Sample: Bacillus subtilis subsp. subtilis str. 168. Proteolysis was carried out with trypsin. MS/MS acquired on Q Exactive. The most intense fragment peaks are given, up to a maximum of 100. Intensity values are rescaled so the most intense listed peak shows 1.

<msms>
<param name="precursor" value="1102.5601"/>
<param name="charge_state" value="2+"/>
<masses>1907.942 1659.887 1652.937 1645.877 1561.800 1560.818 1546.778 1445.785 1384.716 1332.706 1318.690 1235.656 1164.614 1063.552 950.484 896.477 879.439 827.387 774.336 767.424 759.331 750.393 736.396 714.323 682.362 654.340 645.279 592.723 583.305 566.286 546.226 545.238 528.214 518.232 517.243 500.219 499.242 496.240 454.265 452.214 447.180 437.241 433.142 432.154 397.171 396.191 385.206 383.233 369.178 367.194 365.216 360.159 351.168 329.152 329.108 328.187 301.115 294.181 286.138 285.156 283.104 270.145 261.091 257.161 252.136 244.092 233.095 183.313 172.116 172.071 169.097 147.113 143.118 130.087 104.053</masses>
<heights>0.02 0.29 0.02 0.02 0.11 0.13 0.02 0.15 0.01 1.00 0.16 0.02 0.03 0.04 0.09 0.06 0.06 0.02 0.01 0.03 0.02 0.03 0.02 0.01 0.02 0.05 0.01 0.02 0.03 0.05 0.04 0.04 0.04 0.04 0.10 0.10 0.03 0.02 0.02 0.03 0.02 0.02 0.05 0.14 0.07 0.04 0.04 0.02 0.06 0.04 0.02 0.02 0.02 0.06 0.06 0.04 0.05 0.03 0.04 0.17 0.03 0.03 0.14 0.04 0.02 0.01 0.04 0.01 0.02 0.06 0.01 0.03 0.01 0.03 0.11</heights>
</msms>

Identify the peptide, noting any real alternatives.
MENGIVDLPATLAEALEE(me)FK, probability 0.85; something else, probability 0.15

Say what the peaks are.
imm. M 104.05, y1-NH3 130.09, y1 147.11, internal-PA 169.10, internal-NG 172.07, a2 233.10, internal-EN 244.09, internal-PAT-H2O 252.14, b2 261.09, internal-PAT 270.15, internal-ENG-H2O 283.10, internal-NGI 285.16, y2 294.18, internal-ENG 301.12, internal-IVD 328.19, internal-GIVD 385.21, b4 432.15, y3 437.24, internal-PATLA 454.27, a5 517.24, b5-NH3 528.21, b5 545.24, y4 566.29, internal-PATLAE 583.31, y6 750.39, b7 759.33, y7 879.44, y8 950.48, y9 1063.55, y10 1164.61, y11 1235.66, y12 1332.71, y13 1445.79, y14 1560.82, y15 1659.89